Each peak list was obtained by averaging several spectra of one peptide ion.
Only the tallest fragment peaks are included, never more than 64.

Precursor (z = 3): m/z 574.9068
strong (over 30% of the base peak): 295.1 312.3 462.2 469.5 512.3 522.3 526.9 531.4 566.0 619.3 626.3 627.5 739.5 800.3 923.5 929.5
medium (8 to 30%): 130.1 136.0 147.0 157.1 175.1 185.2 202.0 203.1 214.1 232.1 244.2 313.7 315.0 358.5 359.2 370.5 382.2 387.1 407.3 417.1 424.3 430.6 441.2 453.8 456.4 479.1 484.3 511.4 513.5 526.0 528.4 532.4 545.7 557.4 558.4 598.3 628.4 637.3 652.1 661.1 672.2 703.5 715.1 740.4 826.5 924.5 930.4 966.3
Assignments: {"175.1": "y1", "312.3": "y2", "441.2": "y3", "512.3": "y4", "626.3": "y5", "313.7": "y5++", "739.5": "y6", "826.5": "y7", "923.5": "y8", "462.2": "y8++", "715.1": "y13++", "295.1": "b2", "382.2": "b3", "598.3": "b5", "800.3": "b7", "966.3": "b9-H2O", "627.5": "y5 isotope", "740.4": "y6 isotope", "924.5": "y8 isotope"}
Possible peptides: {"M[Oxidation]M[Oxidation]SSESDPSLNAEHR": "99%"}
Elemental formula: C66H107N21O29S2
Calculated mass: 1721.6985 Da
Share of listed intensity explained: 41%
Residues the ladder does not order: S4-E5, S6-D7

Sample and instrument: The sample is from Zea mays. The fragments were produced by HCD. Fragment m/z values are accurate only to about 0.5.